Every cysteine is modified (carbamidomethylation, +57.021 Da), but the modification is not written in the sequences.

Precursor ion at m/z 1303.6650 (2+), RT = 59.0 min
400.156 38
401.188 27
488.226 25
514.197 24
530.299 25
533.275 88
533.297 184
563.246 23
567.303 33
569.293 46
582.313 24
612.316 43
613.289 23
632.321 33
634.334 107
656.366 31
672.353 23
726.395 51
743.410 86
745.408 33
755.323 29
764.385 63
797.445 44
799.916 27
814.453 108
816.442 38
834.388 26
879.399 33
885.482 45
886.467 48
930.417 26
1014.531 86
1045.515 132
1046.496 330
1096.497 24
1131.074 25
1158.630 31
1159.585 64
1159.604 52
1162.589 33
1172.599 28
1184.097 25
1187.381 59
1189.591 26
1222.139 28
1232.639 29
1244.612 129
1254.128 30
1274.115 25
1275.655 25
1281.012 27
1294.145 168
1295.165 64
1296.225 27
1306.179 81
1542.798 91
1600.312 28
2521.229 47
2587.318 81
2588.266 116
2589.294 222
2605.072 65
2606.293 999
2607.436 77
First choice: MVNATLLAAEFAQSLPAN(+0.98)ETPSTTK (prob. 0.70); MVNATLLAAEFAQSLPANETPSTTK as its M+1 isotope (prob. 0.15)
The extra dalton could be deamidation or an isotope peak.
Neutral mass: 2605.315 Da
Peaks accounted for, assuming the first:
y5+: 533.30
b6-H2O+: 612.32
y6+: 634.33
b7-NH3+: 726.40
b7+: 743.41
b8+: 814.45
b9+: 885.48
b10+: 1014.53
y10+: 1046.50
y11+: 1159.59
b12+: 1232.64
precursor-NH3++: 1295.17
b15-H2O+: 1542.80
precursor+: 2606.29

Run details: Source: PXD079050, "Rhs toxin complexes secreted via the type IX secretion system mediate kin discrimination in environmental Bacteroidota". Material from Chryseobacterium nematophagum was analysed. Sample conditions: material: culture supernatant (secreted proteins); time: overnight culture; extract: TCA precipitation. Proteins were proteolysed with trypsin. The instrument used was timsTOF HT.